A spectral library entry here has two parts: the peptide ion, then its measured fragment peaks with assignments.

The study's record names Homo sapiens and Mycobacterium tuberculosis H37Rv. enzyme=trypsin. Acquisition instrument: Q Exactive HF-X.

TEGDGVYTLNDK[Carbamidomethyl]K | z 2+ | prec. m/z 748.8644
101.071 / 0.04,
102.055 / 0.04 <immonium E>,
110.072 / 0.11,
129.102 / 0.25 <y1-H2O>,
130.086 / 0.10 <y1-NH3>,
136.076 / 0.13 <immonium Y>,
140.070 / 0.10,
141.102 / 0.05,
147.113 / 0.13 <y1>,
168.065 / 0.08,
175.119 / 0.06,
185.092 / 0.11,
186.124 / 0.05,
187.071 / 0.04 <internal-EG>,
203.102 / 0.58 <a2>,
213.087 / 0.06 <b2-H2O>,
230.077 / 0.06 <internal-ND>,
231.097 / 0.47 <b2>,
258.144 / 0.03,
270.109 / 0.04 <b3-H2O>,
283.140 / 0.12,
284.087 / 0.04,
284.124 / 0.05,
285.144 / 0.06,
288.119 / 0.10 <b3>,
290.146 / 0.03,
301.150 / 0.10 <internal-DK[Carbamidomethyl]>,
329.145 / 0.06 <internal-GDGV>,
332.229 / 0.38 <y2>,
341.108 / 0.06,
385.135 / 0.06 <b4-H2O>,
403.145 / 0.12 <b4>,
412.182 / 0.09,
430.194 / 0.04,
440.176 / 0.04,
442.156 / 0.11 <b5-H2O>,
447.256 / 0.12 <y3>,
460.167 / 0.06 <b5>,
469.751 / 0.03 <y7 2+>,
513.232 / 0.05,
523.214 / 0.06,
531.241 / 0.13 <a6>,
541.225 / 0.14 <b6-H2O>,
544.274 / 0.04 <y4-NH3>,
547.796 / 0.04 <y9 2+>,
559.234 / 0.06 <b6>,
561.299 / 0.26 <y4>,
565.320 / 0.04,
607.270 / 0.04,
633.820 / 0.09 <y11 2+>,
674.383 / 0.22 <y5>,
698.340 / 0.03 <y12 2+>,
704.288 / 0.04 <b7-H2O>,
739.861 / 0.07 <parent-H2O 2+>,
775.431 / 0.43 <y6>,
920.483 / 0.09 <y7-H2O>,
921.474 / 0.06 <y7-NH3>,
938.493 / 1.00 <y7>,
1037.562 / 0.09 <y8>,
1094.584 / 0.25 <y9>,
1209.615 / 0.06 <y10>,
1248.621 / 0.05 <y11-H2O>,
1249.609 / 0.03 <y11-NH3>,
1266.632 / 0.37 <y11>
Confidence: fairly high, 90%